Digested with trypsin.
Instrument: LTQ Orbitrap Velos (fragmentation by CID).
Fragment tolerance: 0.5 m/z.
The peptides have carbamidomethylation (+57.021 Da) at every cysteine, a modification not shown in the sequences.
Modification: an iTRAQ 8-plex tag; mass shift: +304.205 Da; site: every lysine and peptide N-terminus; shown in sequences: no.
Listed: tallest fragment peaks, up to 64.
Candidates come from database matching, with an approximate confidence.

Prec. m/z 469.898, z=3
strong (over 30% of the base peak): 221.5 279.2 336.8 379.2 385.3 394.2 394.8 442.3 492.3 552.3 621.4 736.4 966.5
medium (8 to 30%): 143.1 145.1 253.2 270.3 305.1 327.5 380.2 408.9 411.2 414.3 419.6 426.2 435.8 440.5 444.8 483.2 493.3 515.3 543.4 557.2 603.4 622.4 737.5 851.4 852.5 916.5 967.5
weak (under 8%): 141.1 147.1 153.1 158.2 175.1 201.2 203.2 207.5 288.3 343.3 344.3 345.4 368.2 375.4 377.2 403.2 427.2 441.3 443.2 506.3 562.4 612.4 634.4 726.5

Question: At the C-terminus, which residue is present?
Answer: Arginine (R).

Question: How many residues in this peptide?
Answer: It has 9 residues.

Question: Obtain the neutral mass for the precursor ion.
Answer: M = (m/z − 1.00728) × 3 = 1406.672 Da.

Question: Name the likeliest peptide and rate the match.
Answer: HDDDELGFR - very high, 99%

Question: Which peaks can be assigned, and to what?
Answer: 175.1 is y1, 379.2 is y3, 492.3 is y4, 621.4 is y5, 736.4 is y6, 851.4 is y7, 426.2 is y7++, 966.5 is y8, 442.3 is b1, 221.5 is b1++, 557.2 is b2, 279.2 is b2++, 336.8 is b3++, 394.2 is b4++, 916.5 is b5, 515.3 is b6++, 158.2 is y1-NH3, 305.1 is y2-NH3, 603.4 is y5-H2O, 385.3 is b4-H2O++, 506.3 is b6-H2O++, 414.3 is a1, 380.2 is y3 M+1, 443.2 is b1 M+1, 493.3 is y4 M+1, 622.4 is y5 M+1, 737.5 is y6 M+1, 852.5 is y7 M+1, 967.5 is y8 M+1

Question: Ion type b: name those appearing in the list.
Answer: b1, b2, b3, b4, b5 and b6.

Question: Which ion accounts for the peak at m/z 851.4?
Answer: mz=851.4; ion=y7; description=the last 7 residues (DDELGFR), charge 1+

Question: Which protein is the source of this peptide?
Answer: Small G protein signaling modulator 3 (Sgsm3, Q6P6R7, Rattus norvegicus), residues 493 to 501.